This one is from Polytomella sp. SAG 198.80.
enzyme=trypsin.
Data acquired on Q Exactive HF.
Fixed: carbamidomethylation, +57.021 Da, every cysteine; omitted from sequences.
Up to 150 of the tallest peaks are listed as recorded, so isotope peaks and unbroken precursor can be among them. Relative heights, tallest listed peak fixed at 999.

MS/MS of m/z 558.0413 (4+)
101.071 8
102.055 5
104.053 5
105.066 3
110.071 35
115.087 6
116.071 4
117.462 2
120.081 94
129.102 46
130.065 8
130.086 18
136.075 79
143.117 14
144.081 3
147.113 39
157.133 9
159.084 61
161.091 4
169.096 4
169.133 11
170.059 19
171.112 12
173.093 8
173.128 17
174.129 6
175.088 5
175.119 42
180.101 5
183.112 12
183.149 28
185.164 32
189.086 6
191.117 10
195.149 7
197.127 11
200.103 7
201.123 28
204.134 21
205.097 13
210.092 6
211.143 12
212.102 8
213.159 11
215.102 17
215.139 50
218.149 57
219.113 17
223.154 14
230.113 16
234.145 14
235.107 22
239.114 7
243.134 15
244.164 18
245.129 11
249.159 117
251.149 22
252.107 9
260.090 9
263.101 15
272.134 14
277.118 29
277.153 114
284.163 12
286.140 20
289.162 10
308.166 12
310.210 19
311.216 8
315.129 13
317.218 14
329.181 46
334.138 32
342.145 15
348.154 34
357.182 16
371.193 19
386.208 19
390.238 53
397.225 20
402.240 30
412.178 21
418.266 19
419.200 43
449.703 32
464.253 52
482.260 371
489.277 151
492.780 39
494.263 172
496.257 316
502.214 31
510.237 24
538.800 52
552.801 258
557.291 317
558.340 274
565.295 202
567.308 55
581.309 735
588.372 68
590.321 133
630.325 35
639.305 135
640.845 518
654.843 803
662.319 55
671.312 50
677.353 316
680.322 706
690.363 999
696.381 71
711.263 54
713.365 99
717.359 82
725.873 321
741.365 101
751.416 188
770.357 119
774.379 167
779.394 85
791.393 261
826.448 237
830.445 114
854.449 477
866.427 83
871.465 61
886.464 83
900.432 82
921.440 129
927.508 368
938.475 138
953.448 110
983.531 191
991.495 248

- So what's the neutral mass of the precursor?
  With 1.00728 as the proton mass, (m/z − 1.00728) × 4 = 2228.136 Da.

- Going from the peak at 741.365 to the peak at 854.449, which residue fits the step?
  Taking the difference yields 113.084, in agreement with leucine or isoleucine (L/I), residue mass 113.084.

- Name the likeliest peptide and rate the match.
  FDRPPQLHLGFAAVDAFEAK (near certain)

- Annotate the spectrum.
  immonium Q (101.071), immonium E (102.055), immonium H (110.071), immonium F (120.081), y1-H2O (129.102), y1-NH3 (130.086), internal-LG-CO (143.117), y1 (147.113), internal-LG (171.112), internal-FA-CO (191.117), y2-NH3 (201.123), internal-GF (205.097), internal-VD (215.102), y2 (218.149), internal-FA (219.113), internal-LH-CO (223.154), a2 (235.107), internal-LH (251.149), b2 (263.101), internal-DR (272.134), internal-FE (277.118), internal-AVD (286.140), y3-H2O (329.181), internal-DAF (334.138), internal-AFE (348.154), b3 (419.200), y4 (494.263), b8++ (496.257), b9++ (552.801), y5 (565.295), b10++ (581.309), b11++ (654.843), y6-H2O (662.319), y6 (680.322), b12++ (690.363), b13-NH3++ (717.359), b13++ (725.873), b6 (741.365), y7 (779.394), a7 (826.448), b7 (854.449)

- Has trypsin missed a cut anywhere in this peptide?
  Missed sites: 0.

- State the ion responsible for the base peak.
  m/z 690.363 is b12++: the first 12 residues (FDRPPQLHLGFA), charge 2+.